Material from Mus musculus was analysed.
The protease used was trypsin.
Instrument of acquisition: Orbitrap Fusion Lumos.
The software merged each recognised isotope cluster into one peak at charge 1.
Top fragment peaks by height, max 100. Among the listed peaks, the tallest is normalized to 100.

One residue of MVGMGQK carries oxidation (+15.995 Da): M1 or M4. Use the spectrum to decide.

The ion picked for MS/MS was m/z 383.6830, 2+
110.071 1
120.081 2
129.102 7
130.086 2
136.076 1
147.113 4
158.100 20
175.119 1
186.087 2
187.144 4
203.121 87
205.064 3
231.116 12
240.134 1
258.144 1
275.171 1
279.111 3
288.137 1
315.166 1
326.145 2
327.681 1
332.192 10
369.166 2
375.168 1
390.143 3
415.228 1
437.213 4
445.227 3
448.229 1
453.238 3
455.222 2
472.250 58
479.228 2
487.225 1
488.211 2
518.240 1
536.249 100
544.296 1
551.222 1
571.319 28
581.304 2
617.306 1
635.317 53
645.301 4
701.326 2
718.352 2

Modified at M4: MVGM(ox)GQK. Supporting ion data: b2 at 231.116, y5 at 536.249 and y6 at 635.317. Fit: M4, not M1.

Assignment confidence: near certain, 99%
Peak identities: 129.102 [y1-H2O], 130.086 [y1-NH3], 147.113 [y1], 186.087 [int GQ], 203.121 [a2], 205.064 [int GM(ox)], 231.116 [b2], 258.144 [y2-NH3], 275.171 [y2], 288.137 [b3], 315.166 [y3-NH3], 332.192 [y3], 375.168 [prec-NH3^2+], 390.143 [int GM(ox)GQ], 415.228 [y4-CH4SO], 472.250 [y5-CH4SO], 479.228 [y4], 536.249 [y5], 571.319 [y6-CH4SO], 635.317 [y6]